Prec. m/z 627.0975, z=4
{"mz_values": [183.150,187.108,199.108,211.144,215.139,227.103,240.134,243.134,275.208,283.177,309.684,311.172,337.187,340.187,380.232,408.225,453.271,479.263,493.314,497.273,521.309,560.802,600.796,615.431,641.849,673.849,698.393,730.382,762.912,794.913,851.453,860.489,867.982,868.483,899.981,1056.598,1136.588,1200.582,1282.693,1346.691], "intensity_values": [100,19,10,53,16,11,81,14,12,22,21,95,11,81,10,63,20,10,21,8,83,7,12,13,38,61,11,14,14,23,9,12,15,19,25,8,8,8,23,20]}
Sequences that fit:
  SVPAAAPIPIELPEGM[Oxidation]WDRIAKK, probability 90%
Intensity explained: 69%
Bonds covered: 9 of 22
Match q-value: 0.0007
Source protein: DUF2934 domain-containing protein (NITMOv2_3827, A0A0K2GGZ9)
Observed mass: 2504.361 Da
What each peak is: b2 187.108, int PAA 240.134, y2 275.208, int PAAA 311.172, b4-H2O 337.187, int PIE 340.187, b5-H2O 408.225, int IPIE 453.271, b6-H2O 479.263, b6 497.273, int PAAAPI 521.309, y9++ 560.802, y5 615.431, y11-CH4SO++ 641.849, y11++ 673.849, y13-CH4SO++ 762.912, y13++ 794.913, y14++ 851.453, y15-CH4SO++ 867.982, y15-CH4SO++ isotope 868.483, y15++ 899.981, y9-CH4SO 1056.598, y11-CH4SO 1282.693, y11 1346.691

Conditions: Organism(s): Nitrospira moscoviensis. Sample conditions: strain: M-1; genome: NZ_CP011801.1; material: cells; medium: NOB mineral salts medium with nitrite; setting: membrane bioreactor, steady state; extract: membrane protein fraction (DDM solubilised). The digest was prepared with trypsin. Instrument: Q Exactive.